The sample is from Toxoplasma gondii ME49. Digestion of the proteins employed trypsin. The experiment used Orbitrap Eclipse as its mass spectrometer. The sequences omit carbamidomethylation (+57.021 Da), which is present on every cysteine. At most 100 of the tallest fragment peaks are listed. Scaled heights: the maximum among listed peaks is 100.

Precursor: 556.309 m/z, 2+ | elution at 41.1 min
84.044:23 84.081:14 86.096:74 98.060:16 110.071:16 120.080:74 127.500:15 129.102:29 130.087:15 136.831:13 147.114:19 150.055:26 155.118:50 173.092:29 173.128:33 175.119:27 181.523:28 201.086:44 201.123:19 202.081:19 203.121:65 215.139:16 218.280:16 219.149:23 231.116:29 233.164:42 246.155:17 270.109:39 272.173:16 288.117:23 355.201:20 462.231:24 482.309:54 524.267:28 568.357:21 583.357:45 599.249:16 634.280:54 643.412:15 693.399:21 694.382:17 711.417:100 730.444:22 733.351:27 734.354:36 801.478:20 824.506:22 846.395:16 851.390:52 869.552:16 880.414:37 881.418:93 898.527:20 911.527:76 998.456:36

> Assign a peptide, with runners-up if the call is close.
AESIQTPLPR [99%]

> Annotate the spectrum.
  175.119 y1
  272.173 y2
  482.309 y4
  583.357 y5
  711.417 y6
  824.506 y7
  911.527 y8
  201.086 b2
  288.117 b3
  693.399 y6-H2O
  694.382 y6-NH3
  270.109 b3-H2O
  173.092 a2
  84.044 E-H2O immonium
  86.096 L/I immonium
Another precursor seems to contribute: VMFVGDSAER (2+, m/z 555.77): b2 231.116, y4 462.231, y6 634.280, y7 733.351, y8 880.414